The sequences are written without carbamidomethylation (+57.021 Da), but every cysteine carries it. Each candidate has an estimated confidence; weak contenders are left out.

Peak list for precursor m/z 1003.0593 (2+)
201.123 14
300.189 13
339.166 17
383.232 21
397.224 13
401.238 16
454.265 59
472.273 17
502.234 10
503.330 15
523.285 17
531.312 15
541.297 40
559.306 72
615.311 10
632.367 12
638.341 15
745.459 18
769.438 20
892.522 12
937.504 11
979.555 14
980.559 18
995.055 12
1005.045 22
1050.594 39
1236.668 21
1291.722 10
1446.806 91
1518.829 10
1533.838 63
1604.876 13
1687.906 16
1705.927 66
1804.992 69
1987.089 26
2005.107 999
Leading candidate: SLVTASPLWASFLESLKR
Certainty: 99%
Next best: none in contention
Modifications: none; Formula: C93H149N23O26; Mass error: -0.2 ppm; Intensity explained: 92%; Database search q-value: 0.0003; From protein: Protein ecdysoneless homolog (Ecd, Q9CS74); Position in protein: 325-342
Annotated peaks: 503.330 -> y4; 632.367 -> y5; 745.459 -> y6; 892.522 -> y7; 979.555 -> y8; 1050.594 -> y9; 1236.668 -> y10; 1446.806 -> y12; 1533.838 -> y13; 1604.876 -> y14; 1705.927 -> y15; 1804.992 -> y16; 201.123 -> b2; 300.189 -> b3; 401.238 -> b4; 472.273 -> b5; 559.306 -> b6; 769.438 -> b8; 1687.906 -> y15-18; 383.232 -> b4-18; 454.265 -> b5-18; 541.297 -> b6-18; 638.341 -> b7-18; 937.504 -> b9-18; 531.312 -> a6; 2005.107 -> precursor; 397.224 -> PLW internal

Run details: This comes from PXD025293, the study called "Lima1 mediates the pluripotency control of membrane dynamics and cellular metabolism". Sample origin: Mus musculus. The sample: treatment: proximity-dependent biotinylation of Lima1 interactors; extract: anti-biotin antibody enrichment of biotinylated peptides. Protease: trypsin. Which instrument? timsTOF Pro. Peaks come from MaxQuant's processed lists, in which most multiply charged fragments are given as 1+.